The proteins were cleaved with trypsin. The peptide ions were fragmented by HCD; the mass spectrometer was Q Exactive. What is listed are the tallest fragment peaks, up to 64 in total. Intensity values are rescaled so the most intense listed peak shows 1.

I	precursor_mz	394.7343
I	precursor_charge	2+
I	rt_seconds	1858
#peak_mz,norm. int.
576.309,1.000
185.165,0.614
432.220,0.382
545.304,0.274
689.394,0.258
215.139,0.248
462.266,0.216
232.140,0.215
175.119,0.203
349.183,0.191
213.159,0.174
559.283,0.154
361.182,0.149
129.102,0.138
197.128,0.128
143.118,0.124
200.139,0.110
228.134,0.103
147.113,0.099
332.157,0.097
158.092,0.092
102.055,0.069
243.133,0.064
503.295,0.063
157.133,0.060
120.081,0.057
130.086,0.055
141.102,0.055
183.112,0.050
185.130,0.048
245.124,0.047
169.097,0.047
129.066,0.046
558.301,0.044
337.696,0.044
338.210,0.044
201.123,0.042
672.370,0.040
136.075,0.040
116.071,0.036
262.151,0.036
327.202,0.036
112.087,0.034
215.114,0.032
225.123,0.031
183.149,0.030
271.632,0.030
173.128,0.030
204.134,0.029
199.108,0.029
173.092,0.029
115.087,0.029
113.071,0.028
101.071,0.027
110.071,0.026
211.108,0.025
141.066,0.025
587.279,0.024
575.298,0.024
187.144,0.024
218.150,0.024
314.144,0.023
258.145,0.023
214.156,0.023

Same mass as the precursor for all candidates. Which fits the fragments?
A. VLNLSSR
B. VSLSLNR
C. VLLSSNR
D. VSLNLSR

Candidate A: VLNLSSR. b and y ions matched: 8 for A, 2 for B, 4 for C and 3 for D.

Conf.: 0.99
Fragment matches: 175.119 -> y1, 262.151 -> y2, 349.183 -> y3, 462.266 -> y4, 576.309 -> y5, 689.394 -> y6, 213.159 -> b2, 327.202 -> b3, 158.092 -> y1-NH3, 245.124 -> y2-NH3, 332.157 -> y3-NH3, 558.301 -> y5-H2O, 559.283 -> y5-NH3, 672.370 -> y6-NH3, 185.165 -> a2, 173.128 -> int(LS-CO), 183.112 -> int(LS-H2O), 200.139 -> int(LN-CO), 201.123 -> int(LS), 228.134 -> int(LN), 112.087 -> imm R-NH3